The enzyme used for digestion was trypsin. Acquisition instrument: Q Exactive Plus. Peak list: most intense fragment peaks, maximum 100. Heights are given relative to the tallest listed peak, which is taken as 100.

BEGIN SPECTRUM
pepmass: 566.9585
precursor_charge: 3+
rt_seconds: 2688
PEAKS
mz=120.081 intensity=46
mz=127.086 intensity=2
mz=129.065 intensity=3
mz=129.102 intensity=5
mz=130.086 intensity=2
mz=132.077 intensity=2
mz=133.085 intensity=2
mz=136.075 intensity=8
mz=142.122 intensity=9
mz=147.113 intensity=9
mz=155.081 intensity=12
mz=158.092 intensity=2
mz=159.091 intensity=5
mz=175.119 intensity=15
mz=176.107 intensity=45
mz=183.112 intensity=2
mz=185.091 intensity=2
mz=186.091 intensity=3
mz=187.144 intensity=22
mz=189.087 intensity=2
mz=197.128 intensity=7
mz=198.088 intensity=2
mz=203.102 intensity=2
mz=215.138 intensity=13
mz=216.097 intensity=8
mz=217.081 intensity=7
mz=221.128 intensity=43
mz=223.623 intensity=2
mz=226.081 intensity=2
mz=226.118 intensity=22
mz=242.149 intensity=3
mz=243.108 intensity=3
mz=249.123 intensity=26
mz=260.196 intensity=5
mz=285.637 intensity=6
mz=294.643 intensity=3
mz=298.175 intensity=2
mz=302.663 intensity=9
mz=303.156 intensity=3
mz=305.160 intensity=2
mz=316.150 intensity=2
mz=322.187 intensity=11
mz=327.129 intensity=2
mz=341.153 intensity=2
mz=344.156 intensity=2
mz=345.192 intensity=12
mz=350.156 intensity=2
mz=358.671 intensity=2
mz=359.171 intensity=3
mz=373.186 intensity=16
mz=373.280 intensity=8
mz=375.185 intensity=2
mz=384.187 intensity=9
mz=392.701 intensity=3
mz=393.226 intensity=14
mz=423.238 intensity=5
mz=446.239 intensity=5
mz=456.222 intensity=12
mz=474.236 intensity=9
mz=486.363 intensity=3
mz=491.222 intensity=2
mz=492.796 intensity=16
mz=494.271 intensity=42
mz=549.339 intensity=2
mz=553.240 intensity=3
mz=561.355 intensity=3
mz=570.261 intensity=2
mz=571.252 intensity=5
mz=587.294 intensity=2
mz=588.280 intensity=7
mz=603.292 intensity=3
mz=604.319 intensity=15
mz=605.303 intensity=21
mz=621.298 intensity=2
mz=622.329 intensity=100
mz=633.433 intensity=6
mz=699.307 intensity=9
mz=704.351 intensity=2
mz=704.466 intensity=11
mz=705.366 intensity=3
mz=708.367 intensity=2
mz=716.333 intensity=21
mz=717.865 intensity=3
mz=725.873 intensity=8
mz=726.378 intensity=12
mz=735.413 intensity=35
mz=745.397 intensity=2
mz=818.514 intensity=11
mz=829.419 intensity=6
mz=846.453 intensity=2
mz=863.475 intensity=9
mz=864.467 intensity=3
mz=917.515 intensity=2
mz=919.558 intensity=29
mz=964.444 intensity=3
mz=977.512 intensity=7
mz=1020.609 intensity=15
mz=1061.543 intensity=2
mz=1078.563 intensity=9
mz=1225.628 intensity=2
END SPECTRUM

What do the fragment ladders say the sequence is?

The precursor is at m/z 566.9585, its charge is 3+, and its neutral mass is 1697.854 Da.

Reading from the C-terminal end, the y series starts at water plus a proton (19.018):
y1 175.119: +156.101 = R
y2 322.187: +147.068 = F
y3 393.226: +71.039 = A
y4 494.271: +101.045 = T
y5 622.329: +128.058 = Q
y6 735.413: +113.084 = L/I
y7 863.475: +128.062 = Q
y8 977.512: +114.037 = N
y9 1078.563: +101.051 = T
y10 1225.628: +147.065 = F
Subtract the last y ion from the whole peptide (MH+): 473.23 = an open gap

Start at 1.007 (a proton) and follow the b series from the N-terminus:
b2 249.123: +248.116 = perhaps F + T (order unknown)
b ion 474.236: +225.113 = perhaps P + Q (order unknown)
b ion 621.298: +147.062 = F
b ion 964.444: +343.146 = an open gap

Together the steps give {248.116}{225.113}FTNQLQTAFR, with each open stretch written as its mass. Each L may be isoleucine.

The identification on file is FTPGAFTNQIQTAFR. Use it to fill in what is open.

248.116: FT, 248.116 by calculation
225.113: PGA, 225.111 by calculation
Whole peptide: calculated 1697.853 Da, measured 1697.854.

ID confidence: 0.99
Matched peaks:
  120.081 imm(F)
  127.086 int(PG-CO)
  129.065 int(GA)
  155.081 int(PG)
  158.092 y1-NH3+
  175.119 y1+
  198.088 int(TN-H2O)
  216.097 int(TN)
  221.128 a2+
  226.118 int(PGA)
  242.149 int(QI)
  243.108 int(NQ)
  249.123 b2+
  302.663 y5-H2O++
  303.156 y5-NH3++
  305.160 y2-NH3+
  322.187 y2+
  344.156 int(TNQ)
  373.186 int(PGAF)
  393.226 y3+
  423.238 y7-H2O++
  446.239 a5+
  456.222 b5-H2O+
  474.236 b5+
  491.222 int(FTNQ)
  494.271 y4+
  588.280 int(PGAFTN)
  603.292 b6-H2O+
  604.319 y5-H2O+
  605.303 y5-NH3+
  621.298 b6+
  622.329 y5+
  725.873 y13++
  726.378 y13++ isotope
  735.413 y6+
  846.453 y7-NH3+
  863.475 y7+
  964.444 b9+
  977.512 y8+
  1061.543 y9-NH3+
  1078.563 y9+
  1225.628 y10+
Probably mixed in: ITTNAFLILK [z=2] - y1+ 147.113, b2+ 215.138, y2+ 260.196, y3+ 373.280, y4+ 486.363, y5+ 633.433, y6+ 704.466, y7+ 818.514, y8+ 919.558, y9+ 1020.609